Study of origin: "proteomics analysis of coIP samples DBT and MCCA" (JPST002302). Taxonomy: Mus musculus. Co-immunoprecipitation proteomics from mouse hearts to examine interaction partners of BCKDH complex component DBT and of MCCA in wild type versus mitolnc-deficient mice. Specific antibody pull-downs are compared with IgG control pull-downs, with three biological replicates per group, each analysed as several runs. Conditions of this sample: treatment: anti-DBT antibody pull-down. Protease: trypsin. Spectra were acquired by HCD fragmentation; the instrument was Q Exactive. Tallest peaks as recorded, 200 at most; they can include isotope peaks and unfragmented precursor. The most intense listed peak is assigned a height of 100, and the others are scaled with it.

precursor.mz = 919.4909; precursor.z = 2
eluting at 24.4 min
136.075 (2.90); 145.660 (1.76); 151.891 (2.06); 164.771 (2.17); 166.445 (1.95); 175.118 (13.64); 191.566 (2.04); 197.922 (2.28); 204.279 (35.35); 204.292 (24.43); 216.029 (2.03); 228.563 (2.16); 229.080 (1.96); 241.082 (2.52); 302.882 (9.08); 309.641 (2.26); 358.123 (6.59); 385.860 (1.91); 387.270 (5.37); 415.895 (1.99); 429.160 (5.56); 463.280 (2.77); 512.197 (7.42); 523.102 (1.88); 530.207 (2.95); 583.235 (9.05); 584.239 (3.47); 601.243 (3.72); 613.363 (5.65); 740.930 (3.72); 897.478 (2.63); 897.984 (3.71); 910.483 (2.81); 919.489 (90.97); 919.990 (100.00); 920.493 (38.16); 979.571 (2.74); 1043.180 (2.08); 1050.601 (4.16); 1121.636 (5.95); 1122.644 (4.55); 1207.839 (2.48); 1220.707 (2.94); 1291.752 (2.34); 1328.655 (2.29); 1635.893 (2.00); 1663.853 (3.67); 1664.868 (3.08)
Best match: [+42.0106]-GEEATAVAAAGVRPELVR
Estimated probability: 0.90
PTMs: acetylation on the N-terminus
Theoretical neutral mass: 1836.9694 Da
Cleavages seen: 8 of 17
Species: Mus musculus
Identified fragments:
- 175.118: y1
- 387.270: y3
- 613.363: y5
- 740.930: y15²⁺
- 229.080: b2
- 358.123: b3
- 429.160: b4
- 530.207: b5
- 601.243: b6
- 1663.853: b17
- 979.571: y9-NH3
- 1050.601: y10-NH3
- 1121.636: y11-NH3
- 1220.707: y12-NH3
- 1291.752: y13-NH3
- 512.197: b5-H2O
- 583.235: b6-H2O
- 910.483: precursor-H2O²⁺
- 919.489: precursor²⁺
- 584.239: b6-H2O+i
- 919.990: precursor²⁺+i
- 920.493: precursor²⁺+2i
- 1122.644: y11-NH3+i
- 1664.868: b17+i